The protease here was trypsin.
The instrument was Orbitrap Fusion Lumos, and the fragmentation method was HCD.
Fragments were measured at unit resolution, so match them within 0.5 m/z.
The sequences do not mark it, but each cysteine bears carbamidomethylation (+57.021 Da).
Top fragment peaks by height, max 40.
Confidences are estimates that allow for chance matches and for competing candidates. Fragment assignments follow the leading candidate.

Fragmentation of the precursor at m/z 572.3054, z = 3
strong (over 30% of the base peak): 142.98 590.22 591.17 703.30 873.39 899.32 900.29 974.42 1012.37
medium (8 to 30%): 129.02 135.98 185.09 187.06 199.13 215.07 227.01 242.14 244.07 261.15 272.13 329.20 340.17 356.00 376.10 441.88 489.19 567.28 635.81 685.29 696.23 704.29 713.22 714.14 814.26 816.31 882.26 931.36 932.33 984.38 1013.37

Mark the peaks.
y1-18 at 129.02, y2-17 at 187.06, b2 at 242.14, y3-17 at 244.07, y3 at 261.15, b3 at 356.00, y4 at 376.10, y5 at 489.19, b5-17 at 567.28, y6 at 590.22, y6 isotope at 591.17, y7-18 or a6 at 685.29, b6-17 at 696.23, y7 at 703.30, y7 isotope at 704.29, b6 at 713.22, b6 isotope at 714.14, y8 at 816.31, b8-17 at 882.26, b8 at 899.32, b8 isotope at 900.29, y9 at 931.36, y9 isotope at 932.33, b9 at 1012.37, b9 isotope at 1013.37

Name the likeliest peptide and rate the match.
{"KINNNEADLITLDGGK": "99%"}

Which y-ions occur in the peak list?
y3, y4, y5, y6, y7, y8 and y9.

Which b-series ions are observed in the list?
b2, b3, b6, b8 and b9.

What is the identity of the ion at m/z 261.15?
The annotation at m/z 261.15 is y3, which stands for the last 3 residues (GGK), charge 1+.